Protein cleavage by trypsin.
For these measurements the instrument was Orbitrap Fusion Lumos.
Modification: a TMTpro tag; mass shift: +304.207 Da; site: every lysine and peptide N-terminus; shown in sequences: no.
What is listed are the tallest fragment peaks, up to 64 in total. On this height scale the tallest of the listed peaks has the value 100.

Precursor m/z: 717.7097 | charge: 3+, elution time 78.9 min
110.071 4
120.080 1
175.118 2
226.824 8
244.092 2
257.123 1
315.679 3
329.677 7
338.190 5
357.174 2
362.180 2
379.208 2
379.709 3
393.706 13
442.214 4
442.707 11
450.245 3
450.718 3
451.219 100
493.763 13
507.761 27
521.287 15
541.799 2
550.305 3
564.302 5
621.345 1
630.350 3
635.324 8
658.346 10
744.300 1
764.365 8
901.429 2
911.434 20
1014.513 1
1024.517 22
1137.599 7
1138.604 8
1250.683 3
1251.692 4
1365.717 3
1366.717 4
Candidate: TDHQDLIIFENAAFGR (confidence 99%)
Calculated monoisotopic mass: 2150.1081 Da
Intensity explained: 88%
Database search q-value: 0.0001
Residues the ladder does not order: T1-D2, N11-A12, F14-G15
Fragment annotation: 175.118 [y1+], 379.208 [y3+], 450.245 [y4+], 635.324 [y6+], 764.365 [y7+], 911.434 [y8+], 1024.517 [y9+], 1137.599 [y10+], 1250.683 [y11+], 1365.717 [y12+], 521.287 [b2+], 658.346 [b3+], 329.677 [b3++], 393.706 [b4++], 901.429 [b5+], 451.219 [b5++], 1014.513 [b6+], 507.761 [b6++], 564.302 [b7++], 362.180 [y3-NH3+], 442.214 [b5-H2O++], 442.707 [b5-NH3++], 630.350 [a3+], 244.092 [int QD], 257.123 [int NAA], 357.174 [int QDL], 110.071 [immonium H], 120.080 [immonium F], 1138.604 [y10+ isotope], 1251.692 [y11+ isotope], 1366.717 [y12+ isotope]